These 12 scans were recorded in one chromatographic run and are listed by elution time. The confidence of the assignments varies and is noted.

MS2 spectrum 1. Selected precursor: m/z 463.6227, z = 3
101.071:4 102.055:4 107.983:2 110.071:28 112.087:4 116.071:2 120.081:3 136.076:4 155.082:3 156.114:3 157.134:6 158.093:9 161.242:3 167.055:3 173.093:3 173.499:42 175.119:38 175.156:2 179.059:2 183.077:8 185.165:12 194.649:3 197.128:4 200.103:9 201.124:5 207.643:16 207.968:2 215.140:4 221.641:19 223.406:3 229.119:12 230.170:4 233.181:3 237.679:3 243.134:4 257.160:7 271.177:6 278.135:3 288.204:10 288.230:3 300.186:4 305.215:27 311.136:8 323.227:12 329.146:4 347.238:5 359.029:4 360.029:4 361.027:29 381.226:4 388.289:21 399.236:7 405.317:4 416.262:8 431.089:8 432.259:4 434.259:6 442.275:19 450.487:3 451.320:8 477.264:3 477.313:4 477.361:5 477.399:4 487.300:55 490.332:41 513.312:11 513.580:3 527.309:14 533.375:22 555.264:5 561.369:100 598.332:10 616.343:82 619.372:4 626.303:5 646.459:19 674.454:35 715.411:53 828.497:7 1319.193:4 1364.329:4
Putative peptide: K[TMTpro]GALVEAQLR
ID confidence: high, 98%
Assigned peaks: imm Q at 101.071; imm E at 102.055; imm R-NH3 at 112.087; y1-NH3+ at 158.093; y1+ at 175.119; int AQ at 200.103; int VE-CO at 201.124; int VE at 229.119; y2-NH3+ at 271.177; y2+ at 288.204; tag ion at 305.215; int EAQ-H2O at 311.136; int EAQ at 329.146; y3-NH3+ at 399.236; a1+ at 405.317; y3+ at 416.262; y4+ at 487.300; b2+ at 490.332; a3+ at 533.375; b3+ at 561.369; y5-H2O+ at 598.332; y5+ at 616.343; a4+ at 646.459; b4+ at 674.454; y6+ at 715.411; y7+ at 828.497

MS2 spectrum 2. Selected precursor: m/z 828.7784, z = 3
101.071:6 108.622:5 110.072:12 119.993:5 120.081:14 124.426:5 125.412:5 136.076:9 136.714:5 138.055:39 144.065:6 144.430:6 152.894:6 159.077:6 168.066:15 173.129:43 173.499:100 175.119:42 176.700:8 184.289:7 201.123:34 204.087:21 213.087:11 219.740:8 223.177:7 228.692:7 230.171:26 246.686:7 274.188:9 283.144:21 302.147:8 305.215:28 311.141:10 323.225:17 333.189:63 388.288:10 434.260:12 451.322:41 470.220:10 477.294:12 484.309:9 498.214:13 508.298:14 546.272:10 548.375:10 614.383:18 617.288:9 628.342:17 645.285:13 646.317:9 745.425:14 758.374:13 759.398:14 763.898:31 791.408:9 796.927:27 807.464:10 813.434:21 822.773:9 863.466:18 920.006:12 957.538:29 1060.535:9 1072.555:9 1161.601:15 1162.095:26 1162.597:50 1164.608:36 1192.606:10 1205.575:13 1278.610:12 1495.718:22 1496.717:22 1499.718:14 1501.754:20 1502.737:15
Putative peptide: [TMTpro]-ETK[TMTpro]AEDEDVVLTPDGTR via the M+1 peak
ID confidence: high, 99%
Assigned peaks: y1+ at 175.119; tag ion at 305.215; y3+ at 333.189; b1+ at 434.260; b3++ at 484.309; y6+ at 646.317; y7+ at 759.398; b8++ at 763.898; b9++ at 813.434; precursor-NH3+++ at 822.773; y9+ at 957.538; y10+ at 1072.555

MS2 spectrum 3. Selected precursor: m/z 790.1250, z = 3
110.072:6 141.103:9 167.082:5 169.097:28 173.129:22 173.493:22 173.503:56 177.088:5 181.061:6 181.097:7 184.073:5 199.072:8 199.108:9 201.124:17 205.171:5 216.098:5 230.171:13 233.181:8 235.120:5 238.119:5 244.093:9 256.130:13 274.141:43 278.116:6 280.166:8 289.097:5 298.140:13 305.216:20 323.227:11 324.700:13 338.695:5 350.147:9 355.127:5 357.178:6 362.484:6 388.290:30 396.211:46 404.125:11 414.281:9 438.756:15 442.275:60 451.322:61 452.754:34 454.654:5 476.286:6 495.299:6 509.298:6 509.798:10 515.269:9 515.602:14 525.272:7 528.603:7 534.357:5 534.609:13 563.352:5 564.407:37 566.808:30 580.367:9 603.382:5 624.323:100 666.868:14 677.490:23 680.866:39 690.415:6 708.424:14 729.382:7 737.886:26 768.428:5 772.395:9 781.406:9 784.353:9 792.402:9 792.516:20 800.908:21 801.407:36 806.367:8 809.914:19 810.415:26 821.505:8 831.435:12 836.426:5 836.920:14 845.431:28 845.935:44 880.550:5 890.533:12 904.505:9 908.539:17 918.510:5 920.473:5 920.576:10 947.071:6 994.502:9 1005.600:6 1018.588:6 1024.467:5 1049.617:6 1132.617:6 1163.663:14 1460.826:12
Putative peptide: SLSSTK[TMTpro]PTVNEQDLLK[TMTpro]
ID confidence: high, 99%
Assigned peaks: a2+ at 173.129; b2+ at 201.124; tag ion at 305.216; b4-H2O+ at 357.178; y1+ at 451.322; y2+ at 564.407; y3+ at 677.490; y4+ at 792.516; a6+ at 880.550; b6-H2O+ at 890.533; b6+ at 908.539; y5+ at 920.576; y11++ at 947.071; b7+ at 1005.600; y6+ at 1049.617; y7+ at 1163.663; y10+ at 1460.826

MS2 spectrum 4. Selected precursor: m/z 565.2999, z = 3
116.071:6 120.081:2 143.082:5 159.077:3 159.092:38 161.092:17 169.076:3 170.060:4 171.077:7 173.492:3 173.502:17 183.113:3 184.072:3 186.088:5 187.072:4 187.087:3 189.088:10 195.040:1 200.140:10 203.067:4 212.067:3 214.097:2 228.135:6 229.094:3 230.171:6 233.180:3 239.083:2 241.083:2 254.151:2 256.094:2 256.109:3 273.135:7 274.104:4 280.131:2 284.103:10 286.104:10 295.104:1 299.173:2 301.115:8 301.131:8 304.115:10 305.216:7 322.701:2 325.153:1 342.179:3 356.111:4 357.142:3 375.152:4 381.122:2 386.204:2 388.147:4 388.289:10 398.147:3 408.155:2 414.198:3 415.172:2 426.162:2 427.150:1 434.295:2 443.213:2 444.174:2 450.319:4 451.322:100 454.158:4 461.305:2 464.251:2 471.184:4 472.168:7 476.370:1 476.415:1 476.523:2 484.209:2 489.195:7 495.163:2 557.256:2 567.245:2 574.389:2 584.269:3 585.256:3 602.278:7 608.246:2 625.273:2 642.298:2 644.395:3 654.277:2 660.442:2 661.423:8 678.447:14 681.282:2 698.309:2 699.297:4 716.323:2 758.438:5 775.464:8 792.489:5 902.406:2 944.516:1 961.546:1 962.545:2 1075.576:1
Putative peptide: TSDANINWNNLK[TMTpro]
ID confidence: high, 99%
Assigned peaks: int DA-CO at 159.077; imm W at 159.092; a2+ at 161.092; b2-H2O+ at 171.077; int AN at 186.088; int DA at 187.072; b2+ at 189.088; int NI-CO at 200.140; int SD at 203.067; int NI at 228.135; int NN at 229.094; int SDA-H2O at 256.094; int NW-CO at 273.135; int SDA at 274.104; b3-H2O+ at 286.104; int ANI at 299.173; int DAN at 301.115; int NW at 301.131; b3+ at 304.115; tag ion at 305.216; int NIN at 342.179; b4-H2O+ at 357.142; b4+ at 375.152; int SDAN at 388.147; int DANI at 414.198; int NWN at 415.172; y1-NH3+ at 434.295; y1+ at 451.322; b5-H2O+ at 471.184; b5-NH3+ at 472.168; b5+ at 489.195; b6-H2O+ at 584.269; b6-NH3+ at 585.256; b6+ at 602.278; y3-H2O+ at 660.442; y3-NH3+ at 661.423; y3+ at 678.447; b7-H2O+ at 698.309; b7-NH3+ at 699.297; b7+ at 716.323; y4-NH3+ at 775.464; y4+ at 792.489; b8+ at 902.406; y5-NH3+ at 961.546

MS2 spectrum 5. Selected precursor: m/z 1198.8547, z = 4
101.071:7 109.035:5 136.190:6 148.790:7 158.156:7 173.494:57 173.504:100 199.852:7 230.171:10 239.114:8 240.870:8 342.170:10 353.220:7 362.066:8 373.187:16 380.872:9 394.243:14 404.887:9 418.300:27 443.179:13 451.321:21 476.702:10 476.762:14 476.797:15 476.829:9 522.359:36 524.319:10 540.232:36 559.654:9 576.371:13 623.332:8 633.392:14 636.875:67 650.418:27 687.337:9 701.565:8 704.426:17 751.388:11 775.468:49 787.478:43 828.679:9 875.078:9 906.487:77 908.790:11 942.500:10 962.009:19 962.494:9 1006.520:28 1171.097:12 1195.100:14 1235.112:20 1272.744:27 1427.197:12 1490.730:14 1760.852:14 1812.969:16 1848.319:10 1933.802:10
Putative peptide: [TMTpro]-LSAGAAPSEESPERPVEPTEEQQQ[Deamidated]QPPTEDPQFLHQAK[TMTpro]
ID confidence: very low, 10%
Lower-ranked matches: [TMTpro]-LSAGAAPSEESPERPVEPTEEQ[Deamidated]QQQPPTEDPQFLHQAK[TMTpro] - very low, 10%; [TMTpro]-LSAGAAPSEESPERPVEPTEEQQ[Deamidated]QQPPTEDPQFLHQAK[TMTpro] - very low, 10%; [TMTpro]-LSAGAAPSEESPERPVEPTEEQQQQPPTEDPQFLHQAK[TMTpro] via the M+1 peak - very low, 5%
Assigned peaks, taking the likeliest candidate: imm Q at 101.071; int PQF at 373.187; y4++ at 394.243; b1+ at 418.300; int PSEE at 443.179; y1+ at 451.321; y2+ at 522.359; y6++ at 524.319; int PPTED at 540.232; b3+ at 576.371; int PQFLH at 623.332; b4+ at 633.392; y8++ at 636.875; y3+ at 650.418; b5+ at 704.426; int PQFLHQ at 751.388; b6+ at 775.468; y4+ at 787.478; y13++ at 906.487; y14-NH3++ at 962.009; b17++ at 1006.520; y8+ at 1272.744; b24++ at 1427.197; b30++ at 1760.852

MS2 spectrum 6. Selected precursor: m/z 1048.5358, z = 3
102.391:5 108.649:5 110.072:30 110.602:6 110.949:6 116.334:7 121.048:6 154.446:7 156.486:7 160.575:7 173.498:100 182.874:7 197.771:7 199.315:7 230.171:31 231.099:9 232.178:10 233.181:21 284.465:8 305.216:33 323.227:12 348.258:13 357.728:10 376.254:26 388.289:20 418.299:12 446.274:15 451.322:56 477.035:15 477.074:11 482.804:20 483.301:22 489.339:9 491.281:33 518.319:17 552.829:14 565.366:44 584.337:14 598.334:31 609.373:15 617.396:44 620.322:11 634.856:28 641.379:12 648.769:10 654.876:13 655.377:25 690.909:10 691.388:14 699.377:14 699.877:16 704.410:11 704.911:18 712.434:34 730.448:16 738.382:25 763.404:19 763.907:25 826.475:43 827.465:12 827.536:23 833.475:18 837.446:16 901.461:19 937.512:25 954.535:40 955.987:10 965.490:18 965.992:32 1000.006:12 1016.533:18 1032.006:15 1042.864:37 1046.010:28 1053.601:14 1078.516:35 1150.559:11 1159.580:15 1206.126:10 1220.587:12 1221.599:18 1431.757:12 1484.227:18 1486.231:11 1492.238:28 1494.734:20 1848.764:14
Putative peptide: [TMTpro]-ADETK[TMTpro]DEQFEQC[Carbamidomethyl]VQNFNK[TMTpro] via the M+1 peak
ID confidence: fairly high, 85%
Assigned peaks: tag ion at 305.216; a1+ at 348.258; b1+ at 376.254; y1+ at 451.322; b2+ at 491.281; y2+ at 565.366; b3+ at 620.322; b6++ at 634.856; b7++ at 699.377; b7++ isotope at 699.877; y3+ at 712.434; b8++ at 763.404; b8++ isotope at 763.907; y4+ at 826.475; b10++ at 901.461; y5-NH3+ at 937.512; y5+ at 954.535; b11++ at 965.490; b11++ isotope at 965.992; y6+ at 1053.601; b14-NH3++ at 1150.559

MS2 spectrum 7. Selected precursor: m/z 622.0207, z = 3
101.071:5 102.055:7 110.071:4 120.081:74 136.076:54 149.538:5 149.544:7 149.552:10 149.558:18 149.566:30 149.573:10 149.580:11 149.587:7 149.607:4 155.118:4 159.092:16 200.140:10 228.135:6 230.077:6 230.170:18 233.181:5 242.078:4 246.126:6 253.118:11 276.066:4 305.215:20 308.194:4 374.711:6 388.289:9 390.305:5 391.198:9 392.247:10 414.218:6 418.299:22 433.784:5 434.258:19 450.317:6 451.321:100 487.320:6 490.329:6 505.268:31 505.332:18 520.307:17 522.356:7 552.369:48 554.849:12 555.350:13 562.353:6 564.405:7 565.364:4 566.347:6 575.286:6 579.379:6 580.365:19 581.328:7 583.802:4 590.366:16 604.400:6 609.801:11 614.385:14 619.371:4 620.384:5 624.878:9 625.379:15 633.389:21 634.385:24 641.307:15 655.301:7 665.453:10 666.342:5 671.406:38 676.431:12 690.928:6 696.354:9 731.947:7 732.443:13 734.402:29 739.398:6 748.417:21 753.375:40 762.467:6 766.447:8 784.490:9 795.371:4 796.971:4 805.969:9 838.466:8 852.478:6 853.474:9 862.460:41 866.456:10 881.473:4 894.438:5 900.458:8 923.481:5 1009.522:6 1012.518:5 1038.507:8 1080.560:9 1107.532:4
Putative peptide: [TMTpro]-LSQN[Deamidated]NFALGYK[TMTpro]
ID confidence: fairly high, 85%
Lower-ranked matches: [TMTpro]-LSQ[Deamidated]NNFALGYK[TMTpro] - very low, 10%
Localization is not certain.
Assigned peaks, taking the likeliest candidate: imm Q at 101.071; imm F at 120.081; imm Y at 136.076; tag ion at 305.215; a1+ at 390.305; b1+ at 418.299; y1+ at 451.321; b2-H2O+ at 487.320; b2+ at 505.332; y2+ at 614.385; b3+ at 633.389; y3+ at 671.406; b4+ at 748.417; y4+ at 784.490; b5+ at 862.460; b6+ at 1009.522; b7+ at 1080.560

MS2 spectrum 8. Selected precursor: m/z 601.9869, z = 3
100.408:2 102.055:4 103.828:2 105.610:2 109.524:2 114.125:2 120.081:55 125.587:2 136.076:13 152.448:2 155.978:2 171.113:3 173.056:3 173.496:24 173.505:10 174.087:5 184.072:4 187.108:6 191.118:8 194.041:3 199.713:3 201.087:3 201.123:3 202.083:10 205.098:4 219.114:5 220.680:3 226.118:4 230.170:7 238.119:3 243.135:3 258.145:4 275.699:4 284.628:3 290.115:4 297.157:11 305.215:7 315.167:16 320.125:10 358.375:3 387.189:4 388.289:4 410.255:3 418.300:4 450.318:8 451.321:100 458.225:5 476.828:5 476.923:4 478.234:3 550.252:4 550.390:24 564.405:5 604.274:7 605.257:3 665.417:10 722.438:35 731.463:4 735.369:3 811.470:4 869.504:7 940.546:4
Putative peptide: NSIYSGLEAFGDVK[TMTpro]
ID confidence: high, 99%
Assigned peaks: imm E at 102.055; imm F at 120.081; imm Y at 136.076; int GL at 171.113; int GD at 173.056; a2+ at 174.087; b2-H2O+ at 184.072; int AF-CO at 191.118; int EA at 201.087; int SI at 201.123; b2+ at 202.083; int FG at 205.098; int AF at 219.114; int LE at 243.135; int SGL at 258.145; y2++ at 275.699; b3-H2O+ at 297.157; tag ion at 305.215; b3+ at 315.167; int FGD at 320.125; int SGLE at 387.189; y1+ at 451.321; b4+ at 478.234; y2+ at 550.390; b6-H2O+ at 604.274; b6-NH3+ at 605.257; y3+ at 665.417; y4+ at 722.438; b7+ at 735.369; y5+ at 869.504; y6+ at 940.546

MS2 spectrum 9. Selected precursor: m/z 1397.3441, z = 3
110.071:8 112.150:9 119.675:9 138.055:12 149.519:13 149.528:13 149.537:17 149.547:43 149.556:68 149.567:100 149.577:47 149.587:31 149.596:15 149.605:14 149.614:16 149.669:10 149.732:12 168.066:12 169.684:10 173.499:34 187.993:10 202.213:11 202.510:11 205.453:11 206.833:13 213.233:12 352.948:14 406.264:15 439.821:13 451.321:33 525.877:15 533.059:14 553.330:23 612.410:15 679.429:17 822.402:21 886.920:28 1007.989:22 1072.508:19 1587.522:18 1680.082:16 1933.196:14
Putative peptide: [TMTpro]-TFPPEEEAETHAELEEQAPEGADIQNVEDEVK[TMTpro] via the M+1 peak
ID confidence: medium, 70%
Lower-ranked matches: [TMTpro]-TFPPEEEAETHAELEEQAPEGADIQN[Deamidated]VEDEVK[TMTpro] - very low, 10%
The extra dalton could be deamidation or an isotope peak.
Assigned peaks, taking the likeliest candidate: imm H at 110.071; b1+ at 406.264; y1+ at 451.321; b2+ at 553.330; y3+ at 679.429; b12++ at 822.402; b13++ at 886.920; b15++ at 1007.989; b16++ at 1072.508

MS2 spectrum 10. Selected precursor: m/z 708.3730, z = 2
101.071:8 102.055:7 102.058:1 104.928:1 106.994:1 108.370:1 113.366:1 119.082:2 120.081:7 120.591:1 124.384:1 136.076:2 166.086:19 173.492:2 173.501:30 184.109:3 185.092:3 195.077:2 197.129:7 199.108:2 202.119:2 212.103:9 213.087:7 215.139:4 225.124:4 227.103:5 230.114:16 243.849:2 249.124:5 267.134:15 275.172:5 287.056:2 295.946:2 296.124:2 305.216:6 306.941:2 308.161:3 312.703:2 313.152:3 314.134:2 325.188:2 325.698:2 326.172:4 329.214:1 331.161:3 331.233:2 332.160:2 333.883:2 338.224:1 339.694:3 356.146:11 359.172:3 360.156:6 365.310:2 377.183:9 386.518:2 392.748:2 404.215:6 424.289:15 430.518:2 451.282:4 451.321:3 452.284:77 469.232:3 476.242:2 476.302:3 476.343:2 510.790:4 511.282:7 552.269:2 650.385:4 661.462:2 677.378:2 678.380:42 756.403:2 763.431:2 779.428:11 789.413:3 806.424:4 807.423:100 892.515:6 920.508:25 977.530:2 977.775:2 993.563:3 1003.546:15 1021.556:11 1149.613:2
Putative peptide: [TMTpro]-FPEELTQTF
ID confidence: high, 99%
Assigned peaks: imm Q at 101.071; imm E at 102.055; imm F at 120.081; y1+ at 166.086; int LT-H2O at 197.129; int PE-CO at 199.108; int TQ-CO at 202.119; int TQ-H2O at 212.103; int LT at 215.139; int PE at 227.103; int TQ at 230.114; y2-H2O+ at 249.124; y2+ at 267.134; tag ion at 305.216; int TQT-H2O at 313.152; int TQT at 331.161; int PEE at 356.146; y3-H2O+ at 377.183; a1+ at 424.289; b1+ at 452.284; int PEEL at 469.232; a3+ at 650.385; b3+ at 678.380; a4+ at 779.428; b4-H2O+ at 789.413; b4+ at 807.423; a5+ at 892.515; b5+ at 920.508; a6+ at 993.563; b6-H2O+ at 1003.546; b6+ at 1021.556; b7+ at 1149.613

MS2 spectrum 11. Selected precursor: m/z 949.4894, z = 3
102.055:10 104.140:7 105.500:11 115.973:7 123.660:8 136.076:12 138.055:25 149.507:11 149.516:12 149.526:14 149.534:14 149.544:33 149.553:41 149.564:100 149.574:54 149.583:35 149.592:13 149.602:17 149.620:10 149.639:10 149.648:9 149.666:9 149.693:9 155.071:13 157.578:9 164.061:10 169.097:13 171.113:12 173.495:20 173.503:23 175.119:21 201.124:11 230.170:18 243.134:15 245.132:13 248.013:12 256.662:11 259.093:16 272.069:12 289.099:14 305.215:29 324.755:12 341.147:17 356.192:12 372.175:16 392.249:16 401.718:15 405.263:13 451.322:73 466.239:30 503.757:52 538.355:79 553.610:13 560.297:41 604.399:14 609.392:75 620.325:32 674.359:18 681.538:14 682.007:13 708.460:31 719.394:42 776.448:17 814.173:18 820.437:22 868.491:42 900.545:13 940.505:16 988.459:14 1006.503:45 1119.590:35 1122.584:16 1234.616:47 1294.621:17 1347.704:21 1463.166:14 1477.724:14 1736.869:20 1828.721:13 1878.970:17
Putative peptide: [TMTpro]-EADVTEGLDLEEMLQC[Carbamidomethyl]VASK[TMTpro] via the M+1 peak
ID confidence: high, 98%
Assigned peaks: imm E at 102.055; tag ion at 305.215; y1+ at 451.322; y2+ at 538.355; y3+ at 609.392; b3+ at 620.325; y4+ at 708.460; b4+ at 719.394; b5+ at 820.437; y5+ at 868.491; b7+ at 1006.503; b8+ at 1119.590; b9+ at 1234.616; b10+ at 1347.704; y14-H2O+ at 1878.970

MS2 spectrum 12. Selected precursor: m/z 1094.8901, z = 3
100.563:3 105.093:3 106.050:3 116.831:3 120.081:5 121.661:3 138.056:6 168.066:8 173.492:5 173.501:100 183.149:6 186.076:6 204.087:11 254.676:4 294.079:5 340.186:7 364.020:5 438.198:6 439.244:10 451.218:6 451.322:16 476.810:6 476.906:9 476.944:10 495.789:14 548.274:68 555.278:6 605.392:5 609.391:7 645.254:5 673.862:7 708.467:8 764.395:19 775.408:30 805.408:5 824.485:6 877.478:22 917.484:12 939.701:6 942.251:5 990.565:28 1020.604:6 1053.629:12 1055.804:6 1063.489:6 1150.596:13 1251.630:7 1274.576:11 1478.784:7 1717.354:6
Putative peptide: [TMTpro]-RRLWHHFPM[Oxidation]TFGDEC[Carbamidomethyl]LHMSAK[TMTpro] via the M+2 peak
ID confidence: medium, 70%
Assigned peaks: imm F at 120.081; y5++ at 439.244; y1+ at 451.322; y6++ at 495.789; y3+ at 609.391; y5+ at 877.478; y6+ at 990.565; b5+ at 1053.629; y7+ at 1150.596

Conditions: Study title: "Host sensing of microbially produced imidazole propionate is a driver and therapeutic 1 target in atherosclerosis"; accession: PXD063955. Source species: Mus musculus. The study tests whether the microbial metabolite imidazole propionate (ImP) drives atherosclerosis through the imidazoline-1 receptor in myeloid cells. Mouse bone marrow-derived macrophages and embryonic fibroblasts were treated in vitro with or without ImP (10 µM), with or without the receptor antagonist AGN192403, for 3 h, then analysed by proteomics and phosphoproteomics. Proteins were proteolysed with trypsin. Spectra from Orbitrap Fusion, fragmentation method HCD.